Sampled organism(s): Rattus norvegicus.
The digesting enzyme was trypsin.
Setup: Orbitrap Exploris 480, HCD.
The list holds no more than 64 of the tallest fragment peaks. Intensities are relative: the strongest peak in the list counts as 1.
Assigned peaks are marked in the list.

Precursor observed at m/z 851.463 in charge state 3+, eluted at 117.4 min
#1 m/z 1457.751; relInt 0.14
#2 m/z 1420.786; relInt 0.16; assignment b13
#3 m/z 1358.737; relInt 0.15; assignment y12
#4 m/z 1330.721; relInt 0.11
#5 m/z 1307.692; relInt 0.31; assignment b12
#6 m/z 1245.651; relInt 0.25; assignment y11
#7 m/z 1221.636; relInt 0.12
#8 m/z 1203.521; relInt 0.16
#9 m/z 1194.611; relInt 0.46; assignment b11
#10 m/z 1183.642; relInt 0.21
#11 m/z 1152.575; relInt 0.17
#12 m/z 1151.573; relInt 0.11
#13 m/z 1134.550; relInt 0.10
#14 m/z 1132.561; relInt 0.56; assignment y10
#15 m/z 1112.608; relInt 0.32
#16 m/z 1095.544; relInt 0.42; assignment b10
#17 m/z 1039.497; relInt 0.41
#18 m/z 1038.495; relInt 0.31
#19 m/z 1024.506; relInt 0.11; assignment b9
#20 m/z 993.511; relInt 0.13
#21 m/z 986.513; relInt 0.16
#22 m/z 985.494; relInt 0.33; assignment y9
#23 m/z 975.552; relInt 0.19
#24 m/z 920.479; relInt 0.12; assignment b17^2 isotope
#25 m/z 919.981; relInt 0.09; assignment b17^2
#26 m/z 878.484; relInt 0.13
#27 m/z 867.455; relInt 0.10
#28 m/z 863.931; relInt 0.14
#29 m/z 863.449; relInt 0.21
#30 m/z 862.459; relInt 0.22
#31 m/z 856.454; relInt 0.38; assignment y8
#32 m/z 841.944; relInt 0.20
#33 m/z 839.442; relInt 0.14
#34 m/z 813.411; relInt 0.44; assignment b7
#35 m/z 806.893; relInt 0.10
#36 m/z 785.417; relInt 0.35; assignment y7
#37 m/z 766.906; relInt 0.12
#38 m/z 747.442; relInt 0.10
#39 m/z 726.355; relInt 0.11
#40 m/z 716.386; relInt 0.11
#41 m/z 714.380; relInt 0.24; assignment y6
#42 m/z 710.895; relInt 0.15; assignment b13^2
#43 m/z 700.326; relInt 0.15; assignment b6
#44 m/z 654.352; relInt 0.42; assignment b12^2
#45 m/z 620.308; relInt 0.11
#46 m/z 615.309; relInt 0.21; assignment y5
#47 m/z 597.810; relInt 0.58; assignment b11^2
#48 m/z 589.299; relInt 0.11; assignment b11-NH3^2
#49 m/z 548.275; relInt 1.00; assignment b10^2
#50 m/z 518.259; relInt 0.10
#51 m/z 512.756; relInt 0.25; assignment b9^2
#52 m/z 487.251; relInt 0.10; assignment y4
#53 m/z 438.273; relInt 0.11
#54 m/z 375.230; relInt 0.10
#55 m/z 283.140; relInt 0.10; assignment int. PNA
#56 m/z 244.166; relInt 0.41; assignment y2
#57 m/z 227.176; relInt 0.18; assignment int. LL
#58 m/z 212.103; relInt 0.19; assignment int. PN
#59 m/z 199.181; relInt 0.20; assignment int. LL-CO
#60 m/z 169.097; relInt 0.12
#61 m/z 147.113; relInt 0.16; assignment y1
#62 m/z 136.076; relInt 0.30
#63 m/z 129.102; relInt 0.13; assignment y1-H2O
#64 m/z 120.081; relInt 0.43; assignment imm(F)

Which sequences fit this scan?
RLEEGDLPNAVLLFEAAVQQDPK - 0.90

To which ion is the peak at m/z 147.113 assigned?
That peak, m/z 147.113, is y1: the last residue (K), charge 1+.

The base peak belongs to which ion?
Ion: b10^2. m/z: 548.275. Corresponds to the first 10 residues (RLEEGDLPNA), charge 2+.

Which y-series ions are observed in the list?
y1, y2, y4, y5, y6, y7, y8, y9, y10, y11 and y12.